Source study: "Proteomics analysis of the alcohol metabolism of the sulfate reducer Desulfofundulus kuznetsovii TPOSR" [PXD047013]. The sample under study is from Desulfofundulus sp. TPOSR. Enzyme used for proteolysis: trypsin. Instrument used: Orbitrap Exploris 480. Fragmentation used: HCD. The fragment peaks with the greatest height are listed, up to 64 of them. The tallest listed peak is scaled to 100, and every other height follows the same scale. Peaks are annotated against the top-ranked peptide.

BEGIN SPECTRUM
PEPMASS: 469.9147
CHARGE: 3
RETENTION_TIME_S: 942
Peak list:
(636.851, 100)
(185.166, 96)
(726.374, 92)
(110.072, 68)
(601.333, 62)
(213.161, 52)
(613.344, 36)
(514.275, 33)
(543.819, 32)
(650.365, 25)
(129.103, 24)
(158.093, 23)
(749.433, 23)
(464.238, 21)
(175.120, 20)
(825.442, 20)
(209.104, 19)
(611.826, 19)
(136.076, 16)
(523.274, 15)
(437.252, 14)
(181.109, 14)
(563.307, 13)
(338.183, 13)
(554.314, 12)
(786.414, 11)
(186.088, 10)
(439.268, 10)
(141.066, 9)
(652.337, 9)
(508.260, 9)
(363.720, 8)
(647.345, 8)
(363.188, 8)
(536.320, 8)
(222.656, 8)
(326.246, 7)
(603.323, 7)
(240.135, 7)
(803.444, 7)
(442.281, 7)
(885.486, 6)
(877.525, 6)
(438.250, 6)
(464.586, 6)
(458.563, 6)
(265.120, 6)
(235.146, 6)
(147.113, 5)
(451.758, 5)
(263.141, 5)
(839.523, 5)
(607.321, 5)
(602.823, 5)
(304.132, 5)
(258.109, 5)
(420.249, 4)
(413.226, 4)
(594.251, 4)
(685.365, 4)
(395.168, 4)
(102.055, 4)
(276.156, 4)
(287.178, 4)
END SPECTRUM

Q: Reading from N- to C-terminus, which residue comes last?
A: R (arginine).

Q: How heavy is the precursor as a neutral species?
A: That works out to 1406.722 Da: (m/z − 1.00728) × 3.

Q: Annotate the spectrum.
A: 102.055 -> E immonium | 136.076 -> Y immonium | 158.093 -> a2 | 175.120 -> y1 | 186.088 -> b2 | 338.183 -> y2 | 437.252 -> y3 | 439.268 -> y7 2+ | 464.238 -> p-NH3 3+ | 536.320 -> y4 | 554.314 -> y9 2+ | 602.823 -> y10-H2O 2+ | 603.323 -> y10-H2O 2+ iso1 | 611.826 -> y10 2+ | 647.345 -> y11 2+ | 650.365 -> y5 | 749.433 -> y6 | 877.525 -> y7

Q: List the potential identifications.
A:
1. NADTEKVNVVYR	0.99

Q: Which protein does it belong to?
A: Ribosome hibernation promoting factor (hpf, A0A1M6BYM2, Desulfofundulus thermosubterraneus), residues 149 to 160.

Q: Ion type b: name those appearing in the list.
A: b2.